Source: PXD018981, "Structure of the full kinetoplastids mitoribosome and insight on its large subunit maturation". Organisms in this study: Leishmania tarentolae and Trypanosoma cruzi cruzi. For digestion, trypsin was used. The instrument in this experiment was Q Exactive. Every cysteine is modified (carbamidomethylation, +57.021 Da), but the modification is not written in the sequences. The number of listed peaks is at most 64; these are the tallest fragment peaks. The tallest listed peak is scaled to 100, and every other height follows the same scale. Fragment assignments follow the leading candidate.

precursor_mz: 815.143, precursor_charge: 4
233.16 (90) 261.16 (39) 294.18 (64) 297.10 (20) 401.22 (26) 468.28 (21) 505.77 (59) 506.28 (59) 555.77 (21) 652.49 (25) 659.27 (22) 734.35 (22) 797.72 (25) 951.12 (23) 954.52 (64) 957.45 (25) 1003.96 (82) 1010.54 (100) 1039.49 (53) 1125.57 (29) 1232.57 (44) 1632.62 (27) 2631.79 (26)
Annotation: 294.18: y2 +FK, 555.77: y9 2+, 734.35: y12 2+ +LED, 1003.96: y17 2+, 1039.49: y18 2+ +A, 1232.57: y21 2+ +EEK, 261.16: b2 +IF, 233.16: a2
First choice: IFQEYIEEKAPGAWQLEDERSMSPEFK
Posterior probability: 0.90
PTMs: none | Chemical formula: C147H217N35O47S | Calculated mass: 3256.5387 Da | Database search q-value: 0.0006